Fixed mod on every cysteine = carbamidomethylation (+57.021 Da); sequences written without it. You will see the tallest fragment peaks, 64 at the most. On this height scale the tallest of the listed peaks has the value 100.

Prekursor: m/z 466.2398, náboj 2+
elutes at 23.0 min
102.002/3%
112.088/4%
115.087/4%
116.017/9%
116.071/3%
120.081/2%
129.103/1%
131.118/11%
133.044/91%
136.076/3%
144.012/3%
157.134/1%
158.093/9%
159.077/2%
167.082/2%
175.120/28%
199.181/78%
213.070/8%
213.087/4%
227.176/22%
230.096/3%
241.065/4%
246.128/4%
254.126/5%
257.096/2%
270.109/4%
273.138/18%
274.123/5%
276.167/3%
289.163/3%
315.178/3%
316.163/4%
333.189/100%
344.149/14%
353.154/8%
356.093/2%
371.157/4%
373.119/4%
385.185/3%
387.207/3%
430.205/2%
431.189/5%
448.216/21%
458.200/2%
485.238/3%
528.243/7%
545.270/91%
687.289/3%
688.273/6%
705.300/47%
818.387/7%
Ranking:
1) LLCPDGTR (confidence 99%)
PTMs: only the fixed ones
Calculated mass: 930.4593 Da
Precursor error: +6.2 ppm
Backbone bonds with an ion: 7 of 7
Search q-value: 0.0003
Residues the ladder does not order: none
Annotation:
  333.189 y3
  133.044 imm C(cam)
  545.270 y5
  199.181 a2
  705.300 y6
  175.120 y1
  227.176 b2
  448.216 y4
  273.138 y5²⁺
  344.149 y6-H2O²⁺
  158.093 y1-NH3
  353.154 y6²⁺
  818.387 y7
  528.243 y5-NH3
  688.273 y6-NH3
  431.189 y4-NH3
  274.123 internal-LC
  213.087 internal-PD
  246.128 internal-LC-CO
  112.088 imm R-NH3
  373.119 internal-CPD
  316.163 y3-NH3
  270.109 internal-PDG
  371.157 internal-PDGT
  387.207 b3
  687.289 y6-H2O
  276.167 y2
  315.178 y3-H2O
  430.205 y4-H2O
  159.077 internal-GT

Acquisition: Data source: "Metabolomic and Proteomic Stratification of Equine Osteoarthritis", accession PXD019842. Biological source: Equus caballus. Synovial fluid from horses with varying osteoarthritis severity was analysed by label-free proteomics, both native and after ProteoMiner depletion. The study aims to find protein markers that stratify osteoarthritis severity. Recorded for this sample: material: synovial fluid; extract: native (no depletion). The peptides come from proteins digested with trypsin. Instrument: Q Exactive.